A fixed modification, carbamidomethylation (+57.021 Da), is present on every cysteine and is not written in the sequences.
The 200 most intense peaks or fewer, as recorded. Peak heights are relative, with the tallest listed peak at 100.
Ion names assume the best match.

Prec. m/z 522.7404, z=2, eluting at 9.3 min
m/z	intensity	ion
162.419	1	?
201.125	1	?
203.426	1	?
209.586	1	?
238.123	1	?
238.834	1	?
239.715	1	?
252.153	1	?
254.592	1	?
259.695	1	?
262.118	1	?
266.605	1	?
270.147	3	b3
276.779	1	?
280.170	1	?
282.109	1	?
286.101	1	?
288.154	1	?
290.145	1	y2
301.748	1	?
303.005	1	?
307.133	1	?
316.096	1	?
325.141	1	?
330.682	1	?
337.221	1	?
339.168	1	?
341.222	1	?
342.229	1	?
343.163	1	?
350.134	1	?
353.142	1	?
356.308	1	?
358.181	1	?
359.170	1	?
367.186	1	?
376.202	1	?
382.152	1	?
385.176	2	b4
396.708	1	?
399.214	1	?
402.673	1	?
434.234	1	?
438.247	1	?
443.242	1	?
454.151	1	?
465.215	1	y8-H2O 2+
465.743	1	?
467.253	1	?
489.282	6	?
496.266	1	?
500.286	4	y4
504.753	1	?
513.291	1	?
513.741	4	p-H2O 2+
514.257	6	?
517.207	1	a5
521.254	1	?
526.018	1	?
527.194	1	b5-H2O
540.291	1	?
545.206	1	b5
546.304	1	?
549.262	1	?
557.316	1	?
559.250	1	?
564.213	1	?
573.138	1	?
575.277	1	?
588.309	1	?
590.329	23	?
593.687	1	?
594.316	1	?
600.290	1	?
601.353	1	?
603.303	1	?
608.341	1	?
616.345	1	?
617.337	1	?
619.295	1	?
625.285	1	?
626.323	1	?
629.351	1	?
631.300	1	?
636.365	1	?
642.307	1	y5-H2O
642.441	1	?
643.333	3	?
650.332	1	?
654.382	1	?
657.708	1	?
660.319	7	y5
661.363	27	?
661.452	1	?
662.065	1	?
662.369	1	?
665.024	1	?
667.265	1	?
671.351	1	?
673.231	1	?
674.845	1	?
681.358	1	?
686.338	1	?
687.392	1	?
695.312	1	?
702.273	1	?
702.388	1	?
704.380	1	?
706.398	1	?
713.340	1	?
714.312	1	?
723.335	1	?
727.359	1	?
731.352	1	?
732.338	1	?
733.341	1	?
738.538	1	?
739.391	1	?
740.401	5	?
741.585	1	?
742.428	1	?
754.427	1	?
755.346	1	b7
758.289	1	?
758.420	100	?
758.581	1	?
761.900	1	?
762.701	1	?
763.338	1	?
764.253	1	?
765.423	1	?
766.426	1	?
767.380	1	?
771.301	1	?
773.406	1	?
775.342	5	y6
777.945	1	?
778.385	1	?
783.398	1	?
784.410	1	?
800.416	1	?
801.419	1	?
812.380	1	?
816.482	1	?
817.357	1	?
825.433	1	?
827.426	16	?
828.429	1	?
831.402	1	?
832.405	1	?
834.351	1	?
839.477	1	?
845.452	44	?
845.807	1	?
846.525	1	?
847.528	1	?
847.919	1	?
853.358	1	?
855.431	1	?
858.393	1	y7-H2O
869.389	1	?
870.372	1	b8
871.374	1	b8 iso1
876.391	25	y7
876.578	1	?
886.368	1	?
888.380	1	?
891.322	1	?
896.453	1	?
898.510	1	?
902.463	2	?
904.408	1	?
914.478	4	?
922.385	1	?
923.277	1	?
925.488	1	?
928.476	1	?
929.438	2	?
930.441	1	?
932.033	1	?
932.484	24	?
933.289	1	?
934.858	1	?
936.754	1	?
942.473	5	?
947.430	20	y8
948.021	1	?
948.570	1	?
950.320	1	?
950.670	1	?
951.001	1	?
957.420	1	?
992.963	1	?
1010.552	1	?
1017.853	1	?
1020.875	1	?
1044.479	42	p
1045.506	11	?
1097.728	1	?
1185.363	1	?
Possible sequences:
1. PATDCPLDR 0.99
Chemical formula: C42H69N13O16S; Share of listed intensity explained: 26%; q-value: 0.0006; Order taken from the database: P6-L7

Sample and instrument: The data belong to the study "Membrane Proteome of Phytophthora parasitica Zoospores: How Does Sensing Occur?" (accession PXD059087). Taxon: Phytophthora nicotianae. Experimental condition: material: zoospore flagella membrane fraction; time: zoospore stage; medium: V8 liquid medium, then 2% water agar for 7 days, zoospores released in water; extract: membrane-enriched (Mem-PER), SDS-PAGE gel band in-gel tryptic digest. The digestion used trypsin. Spectra from timsTOF Pro.